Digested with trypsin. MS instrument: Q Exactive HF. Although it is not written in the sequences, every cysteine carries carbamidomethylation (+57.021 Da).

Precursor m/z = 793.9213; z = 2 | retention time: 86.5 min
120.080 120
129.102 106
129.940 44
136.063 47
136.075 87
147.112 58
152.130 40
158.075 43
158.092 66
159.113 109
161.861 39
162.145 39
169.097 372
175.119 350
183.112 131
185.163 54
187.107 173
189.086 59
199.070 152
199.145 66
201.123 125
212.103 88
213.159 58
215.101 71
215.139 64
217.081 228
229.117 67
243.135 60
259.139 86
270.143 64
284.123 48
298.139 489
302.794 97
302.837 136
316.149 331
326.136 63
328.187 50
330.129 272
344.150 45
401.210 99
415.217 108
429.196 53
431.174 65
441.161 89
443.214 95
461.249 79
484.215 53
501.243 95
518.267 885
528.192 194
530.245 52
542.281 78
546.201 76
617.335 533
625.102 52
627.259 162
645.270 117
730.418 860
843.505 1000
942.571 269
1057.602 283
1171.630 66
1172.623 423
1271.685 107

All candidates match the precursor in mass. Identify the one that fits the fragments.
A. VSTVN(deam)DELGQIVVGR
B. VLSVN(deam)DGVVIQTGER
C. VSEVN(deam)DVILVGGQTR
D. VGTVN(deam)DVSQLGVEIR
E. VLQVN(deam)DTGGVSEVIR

Best fit: C
Matched b and y ions per candidate: 2 for A, 2 for B, 15 for C, 1 for D and 2 for E.

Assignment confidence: very high
Assigned peaks: 843.51 = y8 | 518.27 = y5 | 730.42 = y7 | 617.34 = y6 | 298.14 = b3-H2O | 1172.62 = y11 | 169.10 = b2-H2O | 175.12 = y1 | 316.15 = b3 | 1057.60 = y10 | 330.13 = internal VN(deam)D | 942.57 = y9 | 217.08 = internal SE | 187.11 = b2 | 627.26 = b6-H2O | 199.07 = internal SE-H2O | 201.12 = internal EV-CO | 645.27 = b6 | 159.11 = a2 | 415.22 = b4 | 1271.69 = y12 | 501.24 = y5-NH3 | 443.21 = internal N(deam)DVI | 259.14 = y2-NH3 | 461.25 = y4 | 215.10 = internal VN(deam) | 229.12 = internal EV | 158.09 = y1-NH3 | 431.17 = internal SEVN(deam) | 189.09 = internal SE-CO | 213.16 = internal VI | 185.16 = internal VI-CO | 429.20 = internal VN(deam)DV | 530.25 = b5 | 328.19 = internal DVI